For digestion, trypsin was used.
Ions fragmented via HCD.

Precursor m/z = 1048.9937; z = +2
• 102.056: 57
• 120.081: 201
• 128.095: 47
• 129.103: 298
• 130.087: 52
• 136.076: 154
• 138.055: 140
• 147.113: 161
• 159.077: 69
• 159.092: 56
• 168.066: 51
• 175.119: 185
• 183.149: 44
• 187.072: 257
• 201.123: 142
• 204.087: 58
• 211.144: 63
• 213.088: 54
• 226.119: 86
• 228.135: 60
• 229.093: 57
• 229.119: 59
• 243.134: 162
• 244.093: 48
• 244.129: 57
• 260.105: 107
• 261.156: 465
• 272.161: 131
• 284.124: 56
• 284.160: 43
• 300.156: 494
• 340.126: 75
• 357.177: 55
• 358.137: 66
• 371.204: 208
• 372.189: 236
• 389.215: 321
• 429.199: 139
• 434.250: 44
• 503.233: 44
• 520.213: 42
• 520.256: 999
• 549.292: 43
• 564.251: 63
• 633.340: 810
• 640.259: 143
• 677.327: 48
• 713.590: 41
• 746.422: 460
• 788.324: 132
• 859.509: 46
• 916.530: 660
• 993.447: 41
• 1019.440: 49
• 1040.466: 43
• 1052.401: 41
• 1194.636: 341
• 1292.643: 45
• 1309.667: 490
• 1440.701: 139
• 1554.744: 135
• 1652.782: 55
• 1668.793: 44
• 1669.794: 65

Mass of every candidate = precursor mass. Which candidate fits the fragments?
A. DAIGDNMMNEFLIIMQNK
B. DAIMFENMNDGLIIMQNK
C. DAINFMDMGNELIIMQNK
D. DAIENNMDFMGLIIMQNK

Answer: D
b and y ion matches: 10 for A, 10 for B, 9 for C and 17 for D.

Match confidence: 99%
Peak labels: 102.056 imm E | 120.081 imm F | 129.103 y1-H2O | 130.087 y1-NH3 | 147.113 y1 | 159.077 a2 | 187.072 b2 | 229.093 int(NN) | 243.134 int(IE) | 244.093 int(EN) | 244.129 y2-NH3 | 260.105 int(MQ) | 261.156 y2 | 272.161 a3 | 300.156 b3 | 340.126 int(ENN-H2O) | 357.177 int(IEN) | 358.137 int(ENN) | 371.204 y3-H2O | 372.189 y3-NH3 | 389.215 y3 | 429.199 b4 | 503.233 y4-NH3 | 520.256 y4 | 633.340 y5 | 640.259 b6-NH3 | 746.422 y6 | 788.324 b7 | 859.509 y7 | 916.530 y8 | 1194.636 y10 | 1292.643 y11-NH3 | 1309.667 y11 | 1440.701 y12 | 1554.744 y13 | 1668.793 y14 | 1669.794 y14 isotope